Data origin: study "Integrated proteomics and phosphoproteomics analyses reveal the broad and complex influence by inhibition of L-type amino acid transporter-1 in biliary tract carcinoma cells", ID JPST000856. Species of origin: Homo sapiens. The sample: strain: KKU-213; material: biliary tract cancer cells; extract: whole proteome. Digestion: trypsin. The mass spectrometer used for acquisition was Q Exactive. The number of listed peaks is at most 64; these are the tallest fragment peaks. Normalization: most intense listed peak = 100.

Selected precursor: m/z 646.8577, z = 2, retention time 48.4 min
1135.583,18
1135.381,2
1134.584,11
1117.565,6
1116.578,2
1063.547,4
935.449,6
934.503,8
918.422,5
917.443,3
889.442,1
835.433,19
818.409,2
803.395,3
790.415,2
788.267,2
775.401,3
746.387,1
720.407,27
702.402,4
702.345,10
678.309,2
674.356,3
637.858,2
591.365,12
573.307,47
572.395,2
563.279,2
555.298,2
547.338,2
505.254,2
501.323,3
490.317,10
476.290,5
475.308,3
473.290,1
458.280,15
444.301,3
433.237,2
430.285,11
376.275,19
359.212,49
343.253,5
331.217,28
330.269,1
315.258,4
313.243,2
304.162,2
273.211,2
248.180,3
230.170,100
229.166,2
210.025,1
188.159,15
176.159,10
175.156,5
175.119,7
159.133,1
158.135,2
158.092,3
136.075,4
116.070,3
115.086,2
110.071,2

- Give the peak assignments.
  - 376.275: y1
- 490.317: y2
- 591.365: y3
- 720.407: y4
- 835.433: y5
- 934.503: y6
- 359.212: b1
- 458.280: b2
- 573.307: b3
- 702.345: b4
- 803.395: b5
- 917.443: b6
- 473.290: y2-NH3
- 702.402: y4-H2O
- 818.409: y5-NH3
- 555.298: b3-H2O
- 331.217: a1
- 430.285: a2
- 674.356: a4
- 775.401: a5
- 889.442: a6
- 637.858: prec-H2O++
- 230.170: whole tag

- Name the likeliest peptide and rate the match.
  1. (+229.16)-EVN(+0.98)ETNK(+229.16): 99%

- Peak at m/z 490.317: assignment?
  m/z 490.317 is y2: the last 2 residues (NK), charge 1+.

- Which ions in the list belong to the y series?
  y1, y2, y3, y4, y5 and y6.

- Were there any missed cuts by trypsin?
  No missed sites.

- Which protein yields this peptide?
  E3 ubiquitin-protein ligase TRIM33 (TRIM33, Q9UPN9), residues 350 to 356.